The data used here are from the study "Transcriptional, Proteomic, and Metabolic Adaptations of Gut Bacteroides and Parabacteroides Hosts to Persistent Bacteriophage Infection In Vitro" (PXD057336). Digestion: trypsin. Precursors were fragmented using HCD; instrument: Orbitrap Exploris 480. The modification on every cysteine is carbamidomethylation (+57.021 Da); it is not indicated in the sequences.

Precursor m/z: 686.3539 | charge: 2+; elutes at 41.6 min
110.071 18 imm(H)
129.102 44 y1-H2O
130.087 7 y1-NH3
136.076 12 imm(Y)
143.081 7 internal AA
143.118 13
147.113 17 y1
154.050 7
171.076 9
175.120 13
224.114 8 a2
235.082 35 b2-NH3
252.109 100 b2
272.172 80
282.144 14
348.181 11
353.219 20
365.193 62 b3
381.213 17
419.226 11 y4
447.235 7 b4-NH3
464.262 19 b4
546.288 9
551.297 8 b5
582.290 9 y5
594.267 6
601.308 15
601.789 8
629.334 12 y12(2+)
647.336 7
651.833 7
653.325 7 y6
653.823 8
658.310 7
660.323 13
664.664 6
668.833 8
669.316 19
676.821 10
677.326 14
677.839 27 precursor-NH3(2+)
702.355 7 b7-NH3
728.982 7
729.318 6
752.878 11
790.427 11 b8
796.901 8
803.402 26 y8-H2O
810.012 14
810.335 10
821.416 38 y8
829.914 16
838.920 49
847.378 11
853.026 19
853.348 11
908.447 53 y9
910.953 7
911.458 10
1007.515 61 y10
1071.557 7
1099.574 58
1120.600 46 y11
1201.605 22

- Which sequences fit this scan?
  NHLVSPAAYASNK, firm, 99%

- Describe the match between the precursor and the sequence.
  The computed m/z is 686.3544; the error is therefore -0.7 ppm.

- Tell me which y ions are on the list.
  y1, y4, y5, y6, y8, y9, y10, y11 and y12.

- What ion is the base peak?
  m/z 252.109 is assigned as b2, that is, the first 2 residues (NH), charge 1+.

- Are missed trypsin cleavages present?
  It has none.